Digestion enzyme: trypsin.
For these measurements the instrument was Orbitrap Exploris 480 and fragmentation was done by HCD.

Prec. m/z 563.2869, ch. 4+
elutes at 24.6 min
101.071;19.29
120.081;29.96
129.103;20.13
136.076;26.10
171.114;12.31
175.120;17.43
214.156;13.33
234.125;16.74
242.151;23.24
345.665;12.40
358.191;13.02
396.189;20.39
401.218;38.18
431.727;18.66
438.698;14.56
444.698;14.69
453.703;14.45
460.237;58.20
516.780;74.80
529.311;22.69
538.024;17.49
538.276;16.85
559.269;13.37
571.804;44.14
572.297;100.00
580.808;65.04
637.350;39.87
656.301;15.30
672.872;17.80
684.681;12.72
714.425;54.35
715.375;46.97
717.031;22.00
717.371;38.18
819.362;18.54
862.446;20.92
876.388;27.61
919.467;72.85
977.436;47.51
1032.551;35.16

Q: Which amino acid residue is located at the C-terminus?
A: R, arginine.

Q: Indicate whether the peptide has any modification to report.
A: None.

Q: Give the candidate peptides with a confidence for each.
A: {"TPERDGYSAIQLGFGEKPER": "very strong, 99%"}

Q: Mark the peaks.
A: y_10-NH3++ = 572.297; y_9++ = 516.780; y_8 = 919.467; y_10++ = 580.808; y_8++ = 460.237; b_9 = 977.436; y_6 = 715.375; y_10-H2O++ = 571.804; y_11++ = 637.350; y_3 = 401.218; y_19+++ 13C = 717.371; y_9 = 1032.551; F immonium = 120.081; Y immonium = 136.076; internal IQ = 242.151; y_4 = 529.311; y_19+++ = 717.031; y_7 = 862.446; Q immonium = 101.071; y_7++ = 431.727; b_7 = 819.362; y_12++ = 672.872; y_19++++ = 538.024; y_1 = 175.120; y_19++++ 13C = 538.276; b_6 = 656.301; b_8-H2O++ = 444.698; b_8++ = 453.703; internal IQ-CO = 214.156; y_6++ = 358.191; y_18+++ = 684.681; a_2 = 171.114